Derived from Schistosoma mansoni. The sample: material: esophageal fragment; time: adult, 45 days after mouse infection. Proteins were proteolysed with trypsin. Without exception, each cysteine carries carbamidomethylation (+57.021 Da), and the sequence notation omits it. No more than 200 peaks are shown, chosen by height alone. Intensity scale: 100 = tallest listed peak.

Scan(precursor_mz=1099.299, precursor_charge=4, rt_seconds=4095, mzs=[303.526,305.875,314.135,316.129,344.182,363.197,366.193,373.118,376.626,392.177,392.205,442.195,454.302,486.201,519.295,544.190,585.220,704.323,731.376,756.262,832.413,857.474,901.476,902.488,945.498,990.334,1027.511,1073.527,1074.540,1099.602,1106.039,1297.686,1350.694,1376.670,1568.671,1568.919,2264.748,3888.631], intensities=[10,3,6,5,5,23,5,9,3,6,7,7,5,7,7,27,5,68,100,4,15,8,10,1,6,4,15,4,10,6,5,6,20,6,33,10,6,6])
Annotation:
y3 +STR 363.197
y6 +PED 704.323
y7 +K 832.413
y8 +L 945.498
y9 +E 1074.540
y11 +YI 1350.694
y20++ 1106.039
b8 857.474
internal-PTD 314.135
internal-TIE 344.182
internal-QPTD 442.195
Call: ASIKDQTIELTWEQPTDQVSASGPVTNFYIELKPEDSTR
Est. probability: 60%
Also possible: another sequence or form - 40%